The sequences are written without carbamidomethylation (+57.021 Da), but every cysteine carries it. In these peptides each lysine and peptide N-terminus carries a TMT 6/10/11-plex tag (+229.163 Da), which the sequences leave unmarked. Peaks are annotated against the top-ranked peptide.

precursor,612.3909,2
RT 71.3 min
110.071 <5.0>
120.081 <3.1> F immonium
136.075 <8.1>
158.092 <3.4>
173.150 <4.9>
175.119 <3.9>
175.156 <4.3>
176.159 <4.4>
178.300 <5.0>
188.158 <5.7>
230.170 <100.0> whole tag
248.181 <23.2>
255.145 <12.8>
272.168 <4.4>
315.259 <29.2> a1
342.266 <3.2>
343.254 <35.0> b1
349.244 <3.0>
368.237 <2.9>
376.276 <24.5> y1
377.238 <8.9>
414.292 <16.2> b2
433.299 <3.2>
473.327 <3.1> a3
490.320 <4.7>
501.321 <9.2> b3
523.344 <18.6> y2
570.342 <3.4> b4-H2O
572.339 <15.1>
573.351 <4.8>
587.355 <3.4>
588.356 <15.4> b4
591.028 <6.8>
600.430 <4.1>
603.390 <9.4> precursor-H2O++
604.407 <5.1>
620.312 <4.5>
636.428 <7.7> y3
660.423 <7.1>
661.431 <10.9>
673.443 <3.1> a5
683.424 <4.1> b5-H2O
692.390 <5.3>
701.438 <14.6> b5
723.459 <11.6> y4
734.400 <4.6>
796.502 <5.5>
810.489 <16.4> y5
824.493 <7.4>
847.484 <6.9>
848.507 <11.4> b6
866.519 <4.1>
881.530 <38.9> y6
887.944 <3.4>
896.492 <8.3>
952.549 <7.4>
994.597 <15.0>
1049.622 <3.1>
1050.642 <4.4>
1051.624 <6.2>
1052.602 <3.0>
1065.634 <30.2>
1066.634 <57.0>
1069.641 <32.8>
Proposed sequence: IASSLFK [very strong]
Monoisotopic mass: 1222.7691 Da; Mass error: -1.5 ppm; Explained intensity: 50%; Backbone bonds with an ion: 6 of 6; Organism: Mus musculus; Order taken from the database: none

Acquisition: The study's record names Homo sapiens and Mus musculus. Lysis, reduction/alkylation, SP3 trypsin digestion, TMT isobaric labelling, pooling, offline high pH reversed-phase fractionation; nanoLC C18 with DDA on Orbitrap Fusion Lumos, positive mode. Sample conditions: method: TMT isobaric labelling, high pH reversed-phase fractionation, nanoLC-MS/MS DDA; fraction: fraction 7. enzyme=trypsin. These are HCD spectra.